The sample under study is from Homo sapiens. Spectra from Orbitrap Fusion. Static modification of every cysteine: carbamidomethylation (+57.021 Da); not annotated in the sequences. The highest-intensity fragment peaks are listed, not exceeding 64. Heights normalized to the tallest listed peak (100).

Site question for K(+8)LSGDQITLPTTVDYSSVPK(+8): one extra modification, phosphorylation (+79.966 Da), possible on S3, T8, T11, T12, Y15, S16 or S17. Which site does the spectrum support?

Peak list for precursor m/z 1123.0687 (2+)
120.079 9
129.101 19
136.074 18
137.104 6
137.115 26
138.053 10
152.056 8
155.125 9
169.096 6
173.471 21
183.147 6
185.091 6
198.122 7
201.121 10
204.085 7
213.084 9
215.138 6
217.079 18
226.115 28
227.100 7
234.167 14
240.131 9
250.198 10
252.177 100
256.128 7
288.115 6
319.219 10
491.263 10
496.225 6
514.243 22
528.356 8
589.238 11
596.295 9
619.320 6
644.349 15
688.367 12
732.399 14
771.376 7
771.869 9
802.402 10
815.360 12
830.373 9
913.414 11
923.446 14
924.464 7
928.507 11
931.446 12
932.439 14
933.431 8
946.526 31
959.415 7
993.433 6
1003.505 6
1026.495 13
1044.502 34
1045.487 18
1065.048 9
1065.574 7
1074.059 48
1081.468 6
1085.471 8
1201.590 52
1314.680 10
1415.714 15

With the modification on S3 there is a fit to b5 at 589.238, b7 at 830.373 and y13 at 1415.714; with it on T8 there is not. On the basis of b9 at 1044.502, y11 at 1201.590 and y13 at 1415.714, the site that fits is S3, not T11. Compatible with b9 at 1044.502, y11 at 1201.590 and y13 at 1415.714: S3. Not compatible: T12. site: S3 | peptide: K(+8)LS(ph)GDQITLPTTVDYSSVPK(+8).

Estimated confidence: 99%
Fragment ions: 136.07 [imm. Y], 137.12 [y1-H2O], 155.13 [y1], 201.12 [TV internal], 215.14 [IT internal], 234.17 [y2-H2O], 250.20 [b2], 252.18 [y2], 319.22 [b3-H3PO4], 491.26 [b5-H3PO4], 514.24 [PTTVD internal], 589.24 [b5], 619.32 [b6-H3PO4], 688.37 [y6], 732.40 [b7-H3PO4], 830.37 [b7], 913.41 [b8-H2O], 946.53 [b9-H3PO4], 1003.51 [y9], 1026.50 [b9-H2O], 1044.50 [b9], 1074.06 [p-H3PO4^2], 1201.59 [y11], 1314.68 [y12], 1415.71 [y13]